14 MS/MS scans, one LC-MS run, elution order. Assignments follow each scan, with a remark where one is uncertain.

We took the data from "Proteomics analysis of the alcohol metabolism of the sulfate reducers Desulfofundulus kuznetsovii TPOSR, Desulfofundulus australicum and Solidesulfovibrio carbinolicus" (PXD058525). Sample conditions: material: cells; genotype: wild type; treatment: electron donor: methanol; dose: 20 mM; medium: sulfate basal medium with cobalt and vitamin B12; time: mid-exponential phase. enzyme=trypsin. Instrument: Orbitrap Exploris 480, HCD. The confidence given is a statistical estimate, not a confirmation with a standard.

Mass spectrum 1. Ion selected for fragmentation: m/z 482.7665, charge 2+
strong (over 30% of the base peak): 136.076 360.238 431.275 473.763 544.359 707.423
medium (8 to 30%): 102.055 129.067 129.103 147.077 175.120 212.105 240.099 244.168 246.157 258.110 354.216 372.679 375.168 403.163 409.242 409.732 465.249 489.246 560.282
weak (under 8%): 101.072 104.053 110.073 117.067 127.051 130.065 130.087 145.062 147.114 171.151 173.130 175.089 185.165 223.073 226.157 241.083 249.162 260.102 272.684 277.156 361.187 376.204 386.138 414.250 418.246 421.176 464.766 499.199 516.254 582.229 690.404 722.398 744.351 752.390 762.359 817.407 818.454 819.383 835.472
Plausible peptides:
1) EQYLAGKR - high
Matched peaks:
m/z 101.07: immonium Q
m/z 102.06: a1
m/z 129.07: internal-AG
m/z 136.08: immonium Y
m/z 175.12: y1
m/z 240.10: b2-H2O
m/z 241.08: b2-NH3
m/z 249.16: internal-YL-CO
m/z 258.11: b2
m/z 272.68: y5^2+
m/z 277.16: internal-YL
m/z 354.22: y6^2+
m/z 360.24: y3
m/z 403.16: b3-H2O
m/z 409.73: y7-NH3^2+
m/z 414.25: y4-NH3
m/z 418.25: y7^2+
m/z 421.18: b3
m/z 431.28: y4
m/z 473.76: precursor-H2O^2+
m/z 544.36: y5
m/z 690.40: y6-NH3
m/z 707.42: y6
m/z 818.45: y7-NH3

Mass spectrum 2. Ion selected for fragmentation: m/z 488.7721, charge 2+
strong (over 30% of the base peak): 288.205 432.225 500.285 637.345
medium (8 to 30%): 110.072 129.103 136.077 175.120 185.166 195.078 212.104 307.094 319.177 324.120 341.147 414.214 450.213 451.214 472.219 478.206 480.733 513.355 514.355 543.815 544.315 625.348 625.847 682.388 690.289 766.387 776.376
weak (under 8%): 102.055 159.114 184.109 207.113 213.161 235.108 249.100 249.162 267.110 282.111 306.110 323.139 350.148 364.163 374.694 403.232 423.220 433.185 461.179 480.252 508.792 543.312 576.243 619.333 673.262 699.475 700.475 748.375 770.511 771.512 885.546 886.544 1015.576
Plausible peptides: not identified

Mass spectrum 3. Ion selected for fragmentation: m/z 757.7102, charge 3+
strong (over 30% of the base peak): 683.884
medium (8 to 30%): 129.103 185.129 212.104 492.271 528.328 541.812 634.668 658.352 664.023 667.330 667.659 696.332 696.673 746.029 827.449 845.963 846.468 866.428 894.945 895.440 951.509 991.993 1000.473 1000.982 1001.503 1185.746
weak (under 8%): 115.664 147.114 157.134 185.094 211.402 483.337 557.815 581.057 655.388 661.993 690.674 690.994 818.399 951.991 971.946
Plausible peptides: no reliable match

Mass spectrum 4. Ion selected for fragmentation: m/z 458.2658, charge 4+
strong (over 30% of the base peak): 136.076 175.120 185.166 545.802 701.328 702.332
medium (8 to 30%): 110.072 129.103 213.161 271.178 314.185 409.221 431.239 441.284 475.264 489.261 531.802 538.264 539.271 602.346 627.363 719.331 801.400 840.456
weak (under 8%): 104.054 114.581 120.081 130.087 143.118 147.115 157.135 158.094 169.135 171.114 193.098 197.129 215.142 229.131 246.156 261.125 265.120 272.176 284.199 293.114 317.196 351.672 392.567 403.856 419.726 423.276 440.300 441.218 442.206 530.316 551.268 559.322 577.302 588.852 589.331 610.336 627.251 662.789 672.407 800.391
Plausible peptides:
1) YRLGVNHHLIPVNAAR - very high
Matched peaks:
m/z 110.07: immonium H
m/z 136.08: immonium Y
m/z 158.09: y1-NH3
m/z 175.12: y1
m/z 229.13: y2-NH3
m/z 246.16: y2
m/z 314.19: y6^2+
m/z 317.20: y3
m/z 431.24: y4
m/z 489.26: b8^2+
m/z 545.80: b9^2+
m/z 602.35: b10^2+
m/z 610.34: y6-NH3
m/z 627.36: y6
m/z 840.46: b7

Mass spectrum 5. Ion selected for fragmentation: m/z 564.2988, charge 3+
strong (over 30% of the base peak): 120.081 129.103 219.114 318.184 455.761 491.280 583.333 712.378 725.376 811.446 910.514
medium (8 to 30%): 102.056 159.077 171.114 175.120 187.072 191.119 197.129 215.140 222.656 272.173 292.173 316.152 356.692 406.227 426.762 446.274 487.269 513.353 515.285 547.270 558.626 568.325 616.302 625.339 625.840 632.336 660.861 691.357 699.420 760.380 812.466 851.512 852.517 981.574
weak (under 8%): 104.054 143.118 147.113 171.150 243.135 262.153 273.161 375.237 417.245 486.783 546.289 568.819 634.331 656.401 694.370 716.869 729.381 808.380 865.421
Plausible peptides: unknown

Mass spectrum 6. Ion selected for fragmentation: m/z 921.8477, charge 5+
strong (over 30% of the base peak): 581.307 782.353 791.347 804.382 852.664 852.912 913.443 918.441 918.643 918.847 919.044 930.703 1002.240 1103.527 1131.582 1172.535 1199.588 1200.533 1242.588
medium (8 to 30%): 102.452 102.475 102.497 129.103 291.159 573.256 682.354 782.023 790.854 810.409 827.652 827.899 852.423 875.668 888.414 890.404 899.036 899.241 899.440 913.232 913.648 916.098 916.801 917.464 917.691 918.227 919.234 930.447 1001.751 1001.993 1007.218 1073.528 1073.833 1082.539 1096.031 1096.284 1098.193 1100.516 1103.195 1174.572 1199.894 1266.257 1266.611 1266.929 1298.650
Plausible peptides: no reliable match

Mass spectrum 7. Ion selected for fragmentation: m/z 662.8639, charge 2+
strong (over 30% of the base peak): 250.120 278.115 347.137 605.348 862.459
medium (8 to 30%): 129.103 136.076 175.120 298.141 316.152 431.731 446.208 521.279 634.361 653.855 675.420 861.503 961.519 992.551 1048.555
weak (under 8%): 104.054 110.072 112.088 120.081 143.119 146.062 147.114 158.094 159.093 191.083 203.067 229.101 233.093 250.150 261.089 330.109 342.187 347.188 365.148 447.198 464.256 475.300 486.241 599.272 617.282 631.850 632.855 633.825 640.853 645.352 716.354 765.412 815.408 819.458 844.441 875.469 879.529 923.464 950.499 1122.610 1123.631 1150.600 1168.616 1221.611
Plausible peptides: unknown
Part of the spectrum fits: NYSVPMIGSMVK/2 at m/z 663.33, with y1 147.11, b2 278.12, b3 365.15, y4 464.26, y5 521.28, y6 634.36, y8 862.46, y9 961.52, y10 1048.56

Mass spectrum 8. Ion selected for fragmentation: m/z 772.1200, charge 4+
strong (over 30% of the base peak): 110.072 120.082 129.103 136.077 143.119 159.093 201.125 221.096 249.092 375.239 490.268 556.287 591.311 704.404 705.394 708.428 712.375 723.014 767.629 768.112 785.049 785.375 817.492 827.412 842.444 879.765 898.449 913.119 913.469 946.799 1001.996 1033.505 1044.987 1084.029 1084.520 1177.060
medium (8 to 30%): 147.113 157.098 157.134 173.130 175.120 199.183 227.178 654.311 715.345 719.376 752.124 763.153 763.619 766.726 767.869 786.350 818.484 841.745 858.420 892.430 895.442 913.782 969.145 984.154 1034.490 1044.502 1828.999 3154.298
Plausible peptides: not identified

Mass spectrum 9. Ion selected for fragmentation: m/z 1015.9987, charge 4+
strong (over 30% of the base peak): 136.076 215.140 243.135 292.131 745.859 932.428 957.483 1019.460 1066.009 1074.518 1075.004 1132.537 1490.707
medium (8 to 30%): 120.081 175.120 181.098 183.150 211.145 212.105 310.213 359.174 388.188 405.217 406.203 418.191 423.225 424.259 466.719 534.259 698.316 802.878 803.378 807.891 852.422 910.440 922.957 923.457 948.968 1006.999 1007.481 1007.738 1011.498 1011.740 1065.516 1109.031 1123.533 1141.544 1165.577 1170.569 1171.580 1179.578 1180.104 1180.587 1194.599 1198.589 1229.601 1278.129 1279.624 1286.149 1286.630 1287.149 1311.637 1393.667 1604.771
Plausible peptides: no peptide assigned

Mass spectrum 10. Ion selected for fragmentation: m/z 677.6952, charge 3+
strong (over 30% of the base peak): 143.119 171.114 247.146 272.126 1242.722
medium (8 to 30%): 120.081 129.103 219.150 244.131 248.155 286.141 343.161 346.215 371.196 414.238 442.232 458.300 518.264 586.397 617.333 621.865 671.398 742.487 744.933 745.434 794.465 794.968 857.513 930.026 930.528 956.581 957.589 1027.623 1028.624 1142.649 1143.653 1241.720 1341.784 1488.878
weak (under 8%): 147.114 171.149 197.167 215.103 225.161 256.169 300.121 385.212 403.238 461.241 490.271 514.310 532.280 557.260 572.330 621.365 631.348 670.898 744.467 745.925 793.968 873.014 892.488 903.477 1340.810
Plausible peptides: none found
Part of the spectrum fits: AVDGVVFVVDAVDGVKPLTK/3 at m/z 676.72, with y1 147.11, b2 171.11, b3 286.14, b4 343.16, b5 442.23, y4 458.30, y5 586.40, y7 742.49, y8 857.51, y9 956.58, y11 1142.65

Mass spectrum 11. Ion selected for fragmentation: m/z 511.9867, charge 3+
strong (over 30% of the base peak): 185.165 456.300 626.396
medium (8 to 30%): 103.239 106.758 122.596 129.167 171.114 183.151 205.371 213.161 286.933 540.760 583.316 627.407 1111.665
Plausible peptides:
1) IVPLTAEALGLALPR - high
Matched peaks:
m/z 171.11: internal-LG
m/z 185.17: a2
m/z 213.16: b2
m/z 456.30: y4
m/z 626.40: y6
m/z 1111.67: y11

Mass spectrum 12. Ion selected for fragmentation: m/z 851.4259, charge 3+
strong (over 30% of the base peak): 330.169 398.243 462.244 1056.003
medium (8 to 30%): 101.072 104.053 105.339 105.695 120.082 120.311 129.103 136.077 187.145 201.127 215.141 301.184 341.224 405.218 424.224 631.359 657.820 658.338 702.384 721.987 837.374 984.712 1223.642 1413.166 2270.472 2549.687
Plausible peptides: unassigned

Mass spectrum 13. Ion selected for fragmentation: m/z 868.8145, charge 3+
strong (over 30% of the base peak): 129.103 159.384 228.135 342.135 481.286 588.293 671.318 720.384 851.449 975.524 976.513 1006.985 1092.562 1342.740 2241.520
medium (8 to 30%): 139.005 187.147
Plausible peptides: unidentified

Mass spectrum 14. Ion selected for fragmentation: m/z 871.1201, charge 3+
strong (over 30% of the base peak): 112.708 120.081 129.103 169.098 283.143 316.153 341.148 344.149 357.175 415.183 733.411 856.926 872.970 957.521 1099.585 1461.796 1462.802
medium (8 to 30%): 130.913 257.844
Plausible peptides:
1) DDLAPENLPANPFFIGFLHDAGLK - low
Matched peaks:
m/z 120.08: immonium F
m/z 129.10: y1-H2O
m/z 316.15: a3
m/z 341.15: internal-PEN
m/z 344.15: b3
m/z 357.18: internal-ENL
m/z 415.18: b4
m/z 957.52: y9
m/z 1461.80: y13
m/z 1462.80: y13 M+1